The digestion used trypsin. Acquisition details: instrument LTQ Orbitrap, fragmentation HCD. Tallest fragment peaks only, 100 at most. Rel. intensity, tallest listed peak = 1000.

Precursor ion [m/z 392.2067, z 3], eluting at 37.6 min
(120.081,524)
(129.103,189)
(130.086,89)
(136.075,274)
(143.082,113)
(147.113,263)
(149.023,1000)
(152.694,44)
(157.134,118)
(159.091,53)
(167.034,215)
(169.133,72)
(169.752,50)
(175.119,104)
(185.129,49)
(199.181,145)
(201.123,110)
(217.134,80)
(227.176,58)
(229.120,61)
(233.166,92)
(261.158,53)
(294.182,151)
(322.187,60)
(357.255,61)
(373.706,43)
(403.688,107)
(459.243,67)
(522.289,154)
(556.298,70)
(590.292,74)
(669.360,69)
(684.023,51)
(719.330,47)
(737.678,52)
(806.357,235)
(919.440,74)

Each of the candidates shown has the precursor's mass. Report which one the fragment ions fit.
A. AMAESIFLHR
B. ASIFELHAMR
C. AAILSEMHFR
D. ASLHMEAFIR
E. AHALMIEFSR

Best fit: C
The counts of b and y ions that match are 1 for A, 1 for B, 9 for C, 1 for D and 1 for E.

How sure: 0.99
Fragment matches: y_1 175.119; y_2 322.187; y_3 459.243; y_4 590.292; y_5 719.330; y_6 806.357; y_6^2+ 403.688; y_7 919.440; b_2 143.082; F immonium 120.081